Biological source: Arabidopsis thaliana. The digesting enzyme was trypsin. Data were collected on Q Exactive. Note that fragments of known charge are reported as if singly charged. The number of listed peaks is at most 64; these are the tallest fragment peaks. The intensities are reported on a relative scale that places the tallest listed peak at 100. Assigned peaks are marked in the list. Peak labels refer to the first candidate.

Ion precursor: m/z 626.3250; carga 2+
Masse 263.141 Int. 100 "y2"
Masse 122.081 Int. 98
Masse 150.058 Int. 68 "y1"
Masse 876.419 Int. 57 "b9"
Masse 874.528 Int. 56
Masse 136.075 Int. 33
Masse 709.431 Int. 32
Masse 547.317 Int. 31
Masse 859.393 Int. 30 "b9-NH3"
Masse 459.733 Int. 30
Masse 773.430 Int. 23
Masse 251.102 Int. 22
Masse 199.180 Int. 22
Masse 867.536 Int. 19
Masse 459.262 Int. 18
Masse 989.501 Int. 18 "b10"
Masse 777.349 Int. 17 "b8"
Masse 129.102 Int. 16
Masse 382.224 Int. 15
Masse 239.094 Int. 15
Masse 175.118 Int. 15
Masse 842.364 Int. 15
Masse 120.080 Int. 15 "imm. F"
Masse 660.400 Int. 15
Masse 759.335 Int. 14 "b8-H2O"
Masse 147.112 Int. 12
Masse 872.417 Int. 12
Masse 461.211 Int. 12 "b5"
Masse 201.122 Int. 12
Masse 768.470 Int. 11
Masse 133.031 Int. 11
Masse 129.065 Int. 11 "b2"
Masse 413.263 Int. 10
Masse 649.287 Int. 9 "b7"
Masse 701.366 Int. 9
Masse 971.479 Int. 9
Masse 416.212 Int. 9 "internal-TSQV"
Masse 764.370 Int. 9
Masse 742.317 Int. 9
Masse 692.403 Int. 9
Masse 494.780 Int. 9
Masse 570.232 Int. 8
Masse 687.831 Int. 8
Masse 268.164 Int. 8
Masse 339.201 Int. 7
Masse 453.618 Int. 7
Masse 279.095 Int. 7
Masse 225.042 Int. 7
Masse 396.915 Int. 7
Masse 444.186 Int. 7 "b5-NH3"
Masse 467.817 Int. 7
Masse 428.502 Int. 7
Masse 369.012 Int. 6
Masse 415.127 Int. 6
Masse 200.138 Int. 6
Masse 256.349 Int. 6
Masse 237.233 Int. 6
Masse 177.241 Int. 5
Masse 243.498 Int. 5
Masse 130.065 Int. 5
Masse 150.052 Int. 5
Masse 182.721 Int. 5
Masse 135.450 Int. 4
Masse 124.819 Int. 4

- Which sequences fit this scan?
  GAANFTSQVIIM
How sure: 0.99
Not ruled out: nothing close

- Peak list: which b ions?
  b2, b5, b7, b8, b9 and b10.

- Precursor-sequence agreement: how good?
  Calculated m/z 626.3237 implies an error of +2.0 ppm.